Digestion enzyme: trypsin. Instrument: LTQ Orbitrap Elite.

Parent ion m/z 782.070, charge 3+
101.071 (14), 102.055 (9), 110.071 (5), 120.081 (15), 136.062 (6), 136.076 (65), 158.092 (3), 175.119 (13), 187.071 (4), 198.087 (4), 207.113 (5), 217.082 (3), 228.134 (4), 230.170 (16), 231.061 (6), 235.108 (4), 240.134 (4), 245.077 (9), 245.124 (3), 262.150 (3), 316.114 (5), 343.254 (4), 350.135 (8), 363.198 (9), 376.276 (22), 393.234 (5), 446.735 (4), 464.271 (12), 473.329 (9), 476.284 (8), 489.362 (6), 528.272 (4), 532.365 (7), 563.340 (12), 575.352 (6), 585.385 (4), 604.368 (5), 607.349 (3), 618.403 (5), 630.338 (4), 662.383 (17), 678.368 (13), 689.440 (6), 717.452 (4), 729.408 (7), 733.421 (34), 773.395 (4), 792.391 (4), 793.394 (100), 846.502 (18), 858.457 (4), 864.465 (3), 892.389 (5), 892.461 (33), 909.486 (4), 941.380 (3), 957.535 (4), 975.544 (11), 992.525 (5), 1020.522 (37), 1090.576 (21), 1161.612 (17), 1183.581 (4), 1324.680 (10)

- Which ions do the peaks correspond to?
  175.119 y1 +R, 262.150 y2 +S, 363.198 y3 +T, 476.284 y4 +L, 575.352 y5 +V, 662.383 y6 +S, 733.421 y7 +A, 846.502 y8 +I, 975.544 y9 +E, 1090.576 y10 +D, 1161.612 y11 +A, 1324.680 y12 +Y, 393.234 b1 +(tmt)-Y, 464.271 b2 +A, 563.340 b3 +V, 678.368 b4 +D, 793.394 b5 +D, 892.461 b6 +V, 1020.522 b7 +Q, 1183.581 b8 +Y, 158.092 y1-NH3, 245.124 y2-NH3, 957.535 y9-H2O, 864.465 a6, 992.525 a7, 187.071 int(AD), 207.113 int(YA-CO), 217.082 int(DE-CO), 228.134 int(VQ), 231.061 int(DD), 235.108 int(YA), 245.077 int(DE), 316.114 int(ADE), 350.135 int(YAD), 101.071 imm. Q, 102.055 imm. E, 136.076 imm. Y, 230.170 intact tag

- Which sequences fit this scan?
  (tmt)-YAVDDVQYADEIASVLTSR
P(correct): 99%
Runners-up: nothing close